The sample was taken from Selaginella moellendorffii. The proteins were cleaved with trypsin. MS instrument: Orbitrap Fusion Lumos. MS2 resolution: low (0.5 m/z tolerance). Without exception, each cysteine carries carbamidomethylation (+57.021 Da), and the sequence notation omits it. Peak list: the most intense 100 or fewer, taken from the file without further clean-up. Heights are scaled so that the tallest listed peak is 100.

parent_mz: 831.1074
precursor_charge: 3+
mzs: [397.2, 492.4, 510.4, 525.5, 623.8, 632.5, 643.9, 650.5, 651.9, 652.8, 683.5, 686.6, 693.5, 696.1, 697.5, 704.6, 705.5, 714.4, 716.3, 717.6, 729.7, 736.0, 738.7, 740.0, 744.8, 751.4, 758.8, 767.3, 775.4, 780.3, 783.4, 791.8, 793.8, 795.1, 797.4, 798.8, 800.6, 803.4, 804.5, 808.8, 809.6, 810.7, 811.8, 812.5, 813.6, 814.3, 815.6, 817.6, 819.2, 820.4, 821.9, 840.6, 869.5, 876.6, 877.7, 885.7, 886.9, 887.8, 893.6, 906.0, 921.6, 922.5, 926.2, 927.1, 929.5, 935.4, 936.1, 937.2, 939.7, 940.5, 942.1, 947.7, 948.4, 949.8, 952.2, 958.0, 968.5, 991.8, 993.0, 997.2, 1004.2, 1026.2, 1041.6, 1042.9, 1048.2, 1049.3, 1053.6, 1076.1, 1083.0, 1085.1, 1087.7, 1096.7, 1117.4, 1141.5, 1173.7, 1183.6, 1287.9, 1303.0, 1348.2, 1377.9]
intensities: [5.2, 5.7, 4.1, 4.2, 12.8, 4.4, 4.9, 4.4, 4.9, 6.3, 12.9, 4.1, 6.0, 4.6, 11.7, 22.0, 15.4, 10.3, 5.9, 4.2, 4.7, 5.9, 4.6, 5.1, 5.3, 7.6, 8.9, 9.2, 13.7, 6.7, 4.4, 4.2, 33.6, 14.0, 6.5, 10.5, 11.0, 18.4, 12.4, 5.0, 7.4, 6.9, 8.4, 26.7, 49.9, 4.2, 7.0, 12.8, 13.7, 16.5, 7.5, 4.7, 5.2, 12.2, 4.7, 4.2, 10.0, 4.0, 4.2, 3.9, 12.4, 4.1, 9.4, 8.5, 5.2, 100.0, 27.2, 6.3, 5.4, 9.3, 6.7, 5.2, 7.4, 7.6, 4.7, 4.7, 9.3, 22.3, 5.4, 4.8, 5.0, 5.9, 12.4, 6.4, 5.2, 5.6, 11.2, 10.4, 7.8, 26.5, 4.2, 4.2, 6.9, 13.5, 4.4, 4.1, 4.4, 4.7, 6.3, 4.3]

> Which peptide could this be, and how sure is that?
IPISVLPPDKEPSNGCHLYNLK 99%

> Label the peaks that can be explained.
  650.5 y5
  651.9 y11++
  716.3 y12++
  886.9 y15++
  935.4 y16++
  623.8 y16+++
  991.8 y17++
  1141.5 y20++
  793.8 y21+++
  510.4 b5
  817.6 b8
  921.6 b17++

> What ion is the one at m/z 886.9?
The signal at m/z 886.9 corresponds to y15++, namely the last 15 residues (PDKEPSNGCHLYNLK), charge 2+.

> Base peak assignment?
m/z 935.4, ion y16++, the last 16 residues (PPDKEPSNGCHLYNLK), charge 2+.

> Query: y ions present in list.
y5, y11, y12, y15, y16, y17, y20 and y21.